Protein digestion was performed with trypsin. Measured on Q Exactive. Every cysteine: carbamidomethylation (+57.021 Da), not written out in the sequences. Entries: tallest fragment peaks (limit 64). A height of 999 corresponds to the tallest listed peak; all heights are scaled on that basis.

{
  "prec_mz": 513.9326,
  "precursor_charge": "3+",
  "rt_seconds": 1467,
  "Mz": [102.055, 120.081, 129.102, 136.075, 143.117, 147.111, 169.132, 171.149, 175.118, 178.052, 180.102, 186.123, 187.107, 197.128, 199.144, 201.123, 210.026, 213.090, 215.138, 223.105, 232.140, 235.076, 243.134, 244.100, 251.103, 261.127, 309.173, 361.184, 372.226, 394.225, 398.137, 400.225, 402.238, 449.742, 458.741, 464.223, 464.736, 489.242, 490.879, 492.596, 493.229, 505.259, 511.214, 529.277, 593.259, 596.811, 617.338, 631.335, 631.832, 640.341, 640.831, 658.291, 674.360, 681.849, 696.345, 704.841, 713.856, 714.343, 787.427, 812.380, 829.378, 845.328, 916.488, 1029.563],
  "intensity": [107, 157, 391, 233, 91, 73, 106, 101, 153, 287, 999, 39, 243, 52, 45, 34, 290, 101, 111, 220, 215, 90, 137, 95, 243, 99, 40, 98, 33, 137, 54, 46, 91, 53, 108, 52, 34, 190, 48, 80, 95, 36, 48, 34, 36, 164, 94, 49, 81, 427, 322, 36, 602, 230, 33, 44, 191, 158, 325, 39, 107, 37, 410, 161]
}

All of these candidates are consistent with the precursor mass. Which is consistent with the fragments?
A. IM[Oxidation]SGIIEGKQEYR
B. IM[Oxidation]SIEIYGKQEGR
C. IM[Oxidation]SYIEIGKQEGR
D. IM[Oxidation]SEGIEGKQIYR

IM[Oxidation]SYIEIGKQEGR, labeled C. For the b and y ions, the match counts are 5 for A, 11 for B, 17 for C and 5 for D.

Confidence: firm, 99%
Explained peaks:
175.118  y(1)+
232.140  y(2)+
361.184  y(3)+
489.242  y(4)+
617.338  y(5)+
309.173  y(5)++
674.360  y(6)+
787.427  y(7)+
394.225  y(7)++
916.488  y(8)+
458.741  y(8)++
1029.563  y(9)+
596.811  y(10)++
640.341  y(11)++
713.856  y(12)++
261.127  b(2)+
511.214  b(4)+
449.742  y(8)-H2O++
631.335  y(11)-H2O++
631.832  y(11)-NH3++
704.841  y(12)-H2O++
197.128  b(2)-CH4SO+
186.123  int(GK)
215.138  int(IE-CO)
235.076  int(M[Oxidation]S)
243.134  int(IE)
251.103  int(SY)
398.137  int(M[Oxidation]SY)
493.229  int(SYIE)
102.055  E immonium
136.075  Y immonium